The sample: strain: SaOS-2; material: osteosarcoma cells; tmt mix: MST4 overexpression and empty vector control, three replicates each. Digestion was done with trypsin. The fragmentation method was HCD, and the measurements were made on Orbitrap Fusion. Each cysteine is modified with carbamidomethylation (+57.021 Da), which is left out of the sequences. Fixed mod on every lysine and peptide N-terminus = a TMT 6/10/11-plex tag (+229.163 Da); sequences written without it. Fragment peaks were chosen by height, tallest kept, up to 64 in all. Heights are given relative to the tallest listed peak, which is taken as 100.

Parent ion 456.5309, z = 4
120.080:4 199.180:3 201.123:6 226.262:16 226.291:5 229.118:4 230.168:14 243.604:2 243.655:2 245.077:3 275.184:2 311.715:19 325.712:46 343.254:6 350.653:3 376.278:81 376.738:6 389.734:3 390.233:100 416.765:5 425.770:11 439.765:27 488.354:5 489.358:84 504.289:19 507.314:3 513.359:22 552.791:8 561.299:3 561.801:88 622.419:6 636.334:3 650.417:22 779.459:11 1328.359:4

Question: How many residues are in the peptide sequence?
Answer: It contains 12 residues.

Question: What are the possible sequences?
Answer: {"LLGHEVEDVIIK": 0.99}

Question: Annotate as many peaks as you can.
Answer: [(201.123, "internal EV-CO"), (229.118, "internal EV"), (230.168, "tag ion"), (245.077, "internal ED"), (325.712, "b(4)^2"), (343.254, "b(1)"), (376.278, "y(1)"), (390.233, "b(5)^2"), (439.765, "b(6)^2"), (489.358, "y(2)"), (504.289, "b(7)^2"), (513.359, "b(3)"), (552.791, "b(8)-H2O^2"), (561.801, "b(8)^2"), (622.419, "a(4)"), (650.417, "b(4)"), (779.459, "b(5)")]

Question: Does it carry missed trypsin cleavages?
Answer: No missed sites.

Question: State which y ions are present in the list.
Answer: y1 and y2.

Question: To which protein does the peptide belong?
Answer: Regulator of nonsense transcripts 1 (UPF1, Q92900), residues 456 to 467.

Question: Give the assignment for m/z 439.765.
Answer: The ion at m/z 439.765 is b(6)^2, corresponding to the first 6 residues (LLGHEV), charge 2+.